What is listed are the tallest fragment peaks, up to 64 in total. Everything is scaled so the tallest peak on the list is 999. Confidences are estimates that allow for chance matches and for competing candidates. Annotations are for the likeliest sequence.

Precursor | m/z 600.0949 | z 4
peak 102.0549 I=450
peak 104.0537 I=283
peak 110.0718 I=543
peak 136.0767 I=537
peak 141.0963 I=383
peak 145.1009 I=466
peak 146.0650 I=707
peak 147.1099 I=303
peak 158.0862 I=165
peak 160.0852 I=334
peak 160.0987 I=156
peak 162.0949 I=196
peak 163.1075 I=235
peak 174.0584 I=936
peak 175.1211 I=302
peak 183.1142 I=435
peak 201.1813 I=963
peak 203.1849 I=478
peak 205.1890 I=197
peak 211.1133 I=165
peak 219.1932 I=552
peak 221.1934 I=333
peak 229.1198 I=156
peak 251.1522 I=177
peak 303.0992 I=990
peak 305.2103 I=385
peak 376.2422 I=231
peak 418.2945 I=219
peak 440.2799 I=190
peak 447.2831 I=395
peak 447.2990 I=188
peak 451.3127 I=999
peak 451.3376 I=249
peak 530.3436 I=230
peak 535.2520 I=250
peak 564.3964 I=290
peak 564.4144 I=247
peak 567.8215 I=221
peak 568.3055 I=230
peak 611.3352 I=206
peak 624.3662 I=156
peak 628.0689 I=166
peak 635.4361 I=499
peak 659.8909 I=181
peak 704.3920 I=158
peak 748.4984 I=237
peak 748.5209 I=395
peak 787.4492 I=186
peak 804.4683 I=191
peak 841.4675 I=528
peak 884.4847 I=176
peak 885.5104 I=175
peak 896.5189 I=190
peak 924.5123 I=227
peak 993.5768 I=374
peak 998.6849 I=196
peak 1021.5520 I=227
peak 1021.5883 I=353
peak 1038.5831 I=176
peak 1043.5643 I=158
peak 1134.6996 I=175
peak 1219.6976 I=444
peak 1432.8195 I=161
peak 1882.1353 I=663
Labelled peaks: 451.3127 [y1], 564.3964 [y2], 635.4361 [y3], 748.5209 [y4], 998.6849 [y6], 628.0689 [y11 3+], 174.0584 [b1], 303.0992 [b2], 146.0650 [a1], 924.5123 [internal PK[+304.2054]QEH], 102.0549 [immonium E], 104.0537 [immonium M], 110.0718 [immonium H], 305.2103 [cleaved tag]
Matches: {"[+42.0106]-MEVNPPK[+304.2054]QEHLLALK[+304.2054]": 0.99}
Monoisotopic mass: 2396.3711 Da
Precursor error: -8.6 ppm
Intensity explained: 33%
Cleavages seen: 8 of 14
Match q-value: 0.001
Source protein: Trafficking protein particle complex subunit 13 (Trappc13, Q3TIR1)
Position in protein: 1-15
Order not shown by the fragments: V3-N4, P5-E9, H10-L11

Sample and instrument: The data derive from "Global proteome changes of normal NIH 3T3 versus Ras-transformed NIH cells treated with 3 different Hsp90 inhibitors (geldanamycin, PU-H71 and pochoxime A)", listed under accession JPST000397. The biological source of the sample is Mus musculus. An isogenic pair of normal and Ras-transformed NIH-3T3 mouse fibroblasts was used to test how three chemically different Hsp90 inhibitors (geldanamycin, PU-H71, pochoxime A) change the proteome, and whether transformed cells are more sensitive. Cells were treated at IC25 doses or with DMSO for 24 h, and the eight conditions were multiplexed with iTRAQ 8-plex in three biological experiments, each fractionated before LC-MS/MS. Experimental condition: material: cultured fibroblast cells; time: 24 h treatment; medium: DMEM with 10% fetal bovine serum; mixed in run: normal NIH-3T3 and Ras-transformed NIH-3T3 cells treated with vehicle (DMSO), geldanamycin, PU-H71 or pochoxime A. Digestion enzyme: trypsin. The mass spectrometer was TripleTOF 5600.